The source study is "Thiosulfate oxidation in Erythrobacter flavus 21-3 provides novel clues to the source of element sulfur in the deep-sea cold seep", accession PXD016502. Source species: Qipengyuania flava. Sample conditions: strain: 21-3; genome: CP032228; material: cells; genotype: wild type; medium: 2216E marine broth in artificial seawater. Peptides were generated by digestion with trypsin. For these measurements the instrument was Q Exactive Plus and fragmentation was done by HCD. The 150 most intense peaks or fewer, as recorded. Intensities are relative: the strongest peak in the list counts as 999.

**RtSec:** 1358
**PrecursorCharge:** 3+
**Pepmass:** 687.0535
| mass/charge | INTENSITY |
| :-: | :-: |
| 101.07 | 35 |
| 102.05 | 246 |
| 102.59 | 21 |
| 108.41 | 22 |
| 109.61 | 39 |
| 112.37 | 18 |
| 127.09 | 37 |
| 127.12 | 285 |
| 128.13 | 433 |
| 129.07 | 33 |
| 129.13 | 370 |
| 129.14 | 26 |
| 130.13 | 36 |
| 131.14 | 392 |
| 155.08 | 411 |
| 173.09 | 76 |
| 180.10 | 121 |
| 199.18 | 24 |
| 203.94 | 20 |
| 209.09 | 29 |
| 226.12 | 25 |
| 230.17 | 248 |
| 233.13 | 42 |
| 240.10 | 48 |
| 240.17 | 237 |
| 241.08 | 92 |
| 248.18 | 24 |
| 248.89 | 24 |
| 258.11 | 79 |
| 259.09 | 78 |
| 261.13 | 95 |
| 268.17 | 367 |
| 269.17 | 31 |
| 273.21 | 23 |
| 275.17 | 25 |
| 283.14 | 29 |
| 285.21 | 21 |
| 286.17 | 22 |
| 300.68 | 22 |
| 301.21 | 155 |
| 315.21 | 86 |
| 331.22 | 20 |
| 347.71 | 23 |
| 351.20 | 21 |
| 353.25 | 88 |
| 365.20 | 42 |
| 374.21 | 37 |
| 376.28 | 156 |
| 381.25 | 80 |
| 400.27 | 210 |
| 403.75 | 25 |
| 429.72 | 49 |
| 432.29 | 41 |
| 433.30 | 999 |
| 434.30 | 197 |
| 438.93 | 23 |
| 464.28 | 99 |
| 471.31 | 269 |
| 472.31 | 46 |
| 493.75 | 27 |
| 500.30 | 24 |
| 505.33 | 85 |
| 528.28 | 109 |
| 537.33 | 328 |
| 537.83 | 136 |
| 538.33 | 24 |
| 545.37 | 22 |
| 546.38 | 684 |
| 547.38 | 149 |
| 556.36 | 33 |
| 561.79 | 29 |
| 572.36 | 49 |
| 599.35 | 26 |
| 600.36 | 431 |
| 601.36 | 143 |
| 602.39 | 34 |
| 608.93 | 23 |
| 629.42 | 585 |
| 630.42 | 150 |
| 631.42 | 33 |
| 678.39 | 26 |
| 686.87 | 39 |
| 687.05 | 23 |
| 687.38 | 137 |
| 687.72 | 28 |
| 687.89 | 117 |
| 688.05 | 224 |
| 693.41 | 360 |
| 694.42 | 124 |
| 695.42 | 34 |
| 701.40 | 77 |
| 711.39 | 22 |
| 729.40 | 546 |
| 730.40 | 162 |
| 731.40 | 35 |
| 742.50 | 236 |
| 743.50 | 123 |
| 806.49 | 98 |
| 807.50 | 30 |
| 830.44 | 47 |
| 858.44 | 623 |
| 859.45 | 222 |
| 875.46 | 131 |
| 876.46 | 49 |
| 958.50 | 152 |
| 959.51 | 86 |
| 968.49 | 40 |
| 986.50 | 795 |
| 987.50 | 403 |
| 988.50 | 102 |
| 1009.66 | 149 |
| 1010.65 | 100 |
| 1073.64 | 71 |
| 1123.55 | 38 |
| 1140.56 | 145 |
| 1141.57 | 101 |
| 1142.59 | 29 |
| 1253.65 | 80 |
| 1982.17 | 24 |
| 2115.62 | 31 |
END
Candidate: (+229.16)-AVAEEEQPGLIM(+15.99)LGK(+229.16)
Certainty: very high
Mods: a TMT 6/10/11-plex tag on the N-terminus, oxidation on M12 and a TMT 6/10/11-plex tag on K15
Chemical formula: C85[13C]8H157N19[15N]2O28S
Precursor error: -2.4 ppm
Matched intensity: 85%
Organism: Qipengyuania flava
Precursor neutral mass: 2058.139 Da
Stretches of unproven order: P8-G9
Peak labels:
  433.30 y(2)
  986.50 b(7)
  546.38 y(3)
  858.44 b(6)
  629.42 y(4)-CH4SO
  729.40 b(5)
  128.13 tag reporter
  600.36 b(4)
  155.08 int. PG
  987.50 b(7) isotope
  131.14 tag reporter
  129.13 tag reporter
  268.17 int. PGL
  693.41 y(4)
  537.33 y(8)²⁺
  127.12 tag reporter
  471.31 b(3)
  230.17 intact tag
  102.05 immonium E
  742.50 y(5)-CH4SO
  859.45 b(6) isotope
  400.27 b(2)
  434.30 y(2) isotope
  730.40 b(5) isotope
  376.28 y(1)
  301.21 b(1)
  958.50 a(7)
  630.42 y(4)-CH4SO isotope
  547.38 y(3) isotope
  1009.66 y(8)-CH4SO
  1140.56 b(9)
  601.36 b(4) isotope
  537.83 y(8)²⁺ isotope
  694.42 y(4) isotope
  743.50 y(5)-CH4SO isotope
  528.28 int. PGLIM(+15.99)
  988.50 b(7) 2nd isotope
  1141.57 b(9) isotope
  1010.65 y(8)-CH4SO isotope
  806.49 y(5)
  261.13 int. IM(+15.99)
  241.08 int. EE-H2O
  959.51 a(7) isotope
  505.33 y(8)-CH4SO²⁺
  381.25 int. PGLI
  1253.65 b(10)
  258.11 int. EQ
  259.09 int. EE
  701.40 a(5)
  1073.64 y(8)
  572.36 a(4)
  240.10 int. EQ-H2O
  830.44 y(13)²⁺
  472.31 b(3) isotope
  233.13 int. IM(+15.99)-CO
  968.49 b(7)-H2O
  1123.55 b(9)-NH3
  374.21 int. LIM(+15.99)
  127.09 int. PG-CO
  130.13 tag reporter
  101.07 immonium Q
  731.40 b(5) 2nd isotope
  695.42 y(4) 2nd isotope
  631.42 y(4)-CH4SO 2nd isotope
  269.17 int. PGL isotope
  283.14 int. QPG
  129.14 tag reporter
  226.12 int. QP
  403.75 y(5)²⁺
  273.21 a(1)
  711.39 b(5)-H2O